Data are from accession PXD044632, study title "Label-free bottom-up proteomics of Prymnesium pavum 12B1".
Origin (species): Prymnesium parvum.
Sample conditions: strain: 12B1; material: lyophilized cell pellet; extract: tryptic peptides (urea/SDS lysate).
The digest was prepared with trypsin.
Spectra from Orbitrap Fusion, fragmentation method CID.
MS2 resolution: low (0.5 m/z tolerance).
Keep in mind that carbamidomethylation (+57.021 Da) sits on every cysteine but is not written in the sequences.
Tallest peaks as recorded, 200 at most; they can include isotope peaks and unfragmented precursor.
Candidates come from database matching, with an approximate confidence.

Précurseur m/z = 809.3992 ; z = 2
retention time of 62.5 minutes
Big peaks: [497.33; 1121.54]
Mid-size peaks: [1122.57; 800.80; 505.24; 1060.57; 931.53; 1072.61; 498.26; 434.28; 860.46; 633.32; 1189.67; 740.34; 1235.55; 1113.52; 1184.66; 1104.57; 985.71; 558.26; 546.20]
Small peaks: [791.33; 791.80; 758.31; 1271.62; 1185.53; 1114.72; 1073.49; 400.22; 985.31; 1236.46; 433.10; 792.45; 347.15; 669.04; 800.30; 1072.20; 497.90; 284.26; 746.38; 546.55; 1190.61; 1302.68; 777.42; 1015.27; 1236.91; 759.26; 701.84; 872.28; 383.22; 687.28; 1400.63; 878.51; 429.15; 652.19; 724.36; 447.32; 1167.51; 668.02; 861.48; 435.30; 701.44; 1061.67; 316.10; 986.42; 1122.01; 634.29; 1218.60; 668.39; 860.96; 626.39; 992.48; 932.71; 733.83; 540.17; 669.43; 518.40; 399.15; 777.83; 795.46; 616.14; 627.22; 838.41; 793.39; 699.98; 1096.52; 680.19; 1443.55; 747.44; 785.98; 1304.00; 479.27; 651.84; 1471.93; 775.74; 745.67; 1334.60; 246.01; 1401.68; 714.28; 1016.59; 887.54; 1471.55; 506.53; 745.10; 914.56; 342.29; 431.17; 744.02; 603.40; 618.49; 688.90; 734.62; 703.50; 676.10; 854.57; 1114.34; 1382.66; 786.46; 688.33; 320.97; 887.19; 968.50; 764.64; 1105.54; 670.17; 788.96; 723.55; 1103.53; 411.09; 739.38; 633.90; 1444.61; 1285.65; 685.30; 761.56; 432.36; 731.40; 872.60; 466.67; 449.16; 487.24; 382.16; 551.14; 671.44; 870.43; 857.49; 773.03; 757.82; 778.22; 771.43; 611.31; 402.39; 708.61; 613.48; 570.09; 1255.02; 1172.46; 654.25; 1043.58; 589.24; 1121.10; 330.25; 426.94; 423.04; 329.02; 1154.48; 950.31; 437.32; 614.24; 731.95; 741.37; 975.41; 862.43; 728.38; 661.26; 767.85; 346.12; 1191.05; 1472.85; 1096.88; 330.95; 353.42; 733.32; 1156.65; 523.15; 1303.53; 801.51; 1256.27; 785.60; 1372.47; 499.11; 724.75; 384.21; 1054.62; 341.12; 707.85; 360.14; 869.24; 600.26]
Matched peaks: 347.15 is y3 +EAK; 434.28 is y4 +S; 505.24 is y5 +A; 633.32 is y6 +Q; 746.38 is y7 +L; 860.46 is y8 +N; 931.53 is y9 +A; 1060.57 is y10 +E; 1189.67 is y11 +E; 1302.68 is y12 +L; 316.10 is b3 +SEV; 429.15 is b4 +L; 558.26 is b5 +E; 687.28 is b6 +E; 758.31 is b7 +A; 1113.52 is b10 +NLQ; 1184.66 is b11 +A; 1271.62 is b12 +S; 1400.63 is b13 +E; 740.34 is b7-H2O; 968.50 is b9-NH3; 1096.52 is b10-NH3; 1382.66 is b13-H2O; 435.30 is y4 13C; 688.33 is b6 13C; 741.37 is b7-H2O 13C; 747.44 is y7 13C; 759.26 is b7 13C; 932.71 is y9 13C; 1061.67 is y10 13C; 1114.34 is b10 13C; 1185.53 is b11 13C; 1190.61 is y11 13C; 1303.53 is y12 13C
Peptide matches: {"SEVLEEANLQASEAK": 0.99}
Formula: C67H112N18O28
Calculated mass: 1616.7893 Da
Bond coverage: 11 of 14
Species: Prymnesium parvum
Observed mass: 1616.784 Da